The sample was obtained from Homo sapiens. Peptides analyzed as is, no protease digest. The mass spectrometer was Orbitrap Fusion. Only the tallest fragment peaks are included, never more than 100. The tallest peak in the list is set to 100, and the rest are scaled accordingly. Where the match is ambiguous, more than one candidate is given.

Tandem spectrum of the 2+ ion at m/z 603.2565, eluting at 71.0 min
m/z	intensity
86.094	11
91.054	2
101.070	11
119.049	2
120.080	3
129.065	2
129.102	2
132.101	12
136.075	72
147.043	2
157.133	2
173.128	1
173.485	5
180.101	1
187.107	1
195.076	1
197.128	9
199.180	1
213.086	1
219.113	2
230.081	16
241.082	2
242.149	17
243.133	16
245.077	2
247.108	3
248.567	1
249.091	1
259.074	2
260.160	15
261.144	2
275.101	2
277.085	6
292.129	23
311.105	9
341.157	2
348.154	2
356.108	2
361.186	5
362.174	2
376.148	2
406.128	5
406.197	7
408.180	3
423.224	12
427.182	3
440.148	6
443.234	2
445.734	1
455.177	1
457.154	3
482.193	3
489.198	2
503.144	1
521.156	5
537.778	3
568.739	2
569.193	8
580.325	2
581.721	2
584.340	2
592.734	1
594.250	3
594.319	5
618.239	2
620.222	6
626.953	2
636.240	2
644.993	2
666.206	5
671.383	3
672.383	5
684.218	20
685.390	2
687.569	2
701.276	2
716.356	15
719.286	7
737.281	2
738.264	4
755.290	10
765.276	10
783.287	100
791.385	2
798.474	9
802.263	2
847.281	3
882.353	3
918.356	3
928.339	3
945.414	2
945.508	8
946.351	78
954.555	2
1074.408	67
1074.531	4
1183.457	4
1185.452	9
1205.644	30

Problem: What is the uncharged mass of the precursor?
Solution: With 1.00728 as the proton mass, (m/z − 1.00728) × 2 = 1204.498 Da.

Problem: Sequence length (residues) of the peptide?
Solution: 9 residues in total.

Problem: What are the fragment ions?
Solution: 132.101 y1 | 260.160 y2 | 423.224 y3 | 311.105 b2 | 440.148 b3 | 569.193 b4 | 684.218 b5 | 783.287 b6 | 946.351 b7 | 1074.408 b8 | 242.149 y2-H2O | 243.133 y2-NH3 | 406.197 y3-NH3 | 247.108 b2-CH4SO | 376.148 b3-CH4SO | 620.222 b5-CH4SO | 666.206 b5-H2O | 719.286 b6-CH4SO | 765.276 b6-H2O | 882.353 b7-CH4SO | 928.339 b7-H2O | 755.290 a6 | 918.356 a7 | 594.250 parent-H2O^2 | 245.077 ED internal | 249.091 M[+15.9949]E-CO internal | 259.074 M[+15.9949]E-H2O internal | 277.085 M[+15.9949]E internal | 292.129 YQ internal | 406.128 M[+15.9949]EE internal | 521.156 M[+15.9949]EED internal | 86.094 imm L/I | 101.070 imm Q | 136.075 imm Y

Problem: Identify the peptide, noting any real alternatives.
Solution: {"YM[+15.9949]EEDVYQL": "99%"}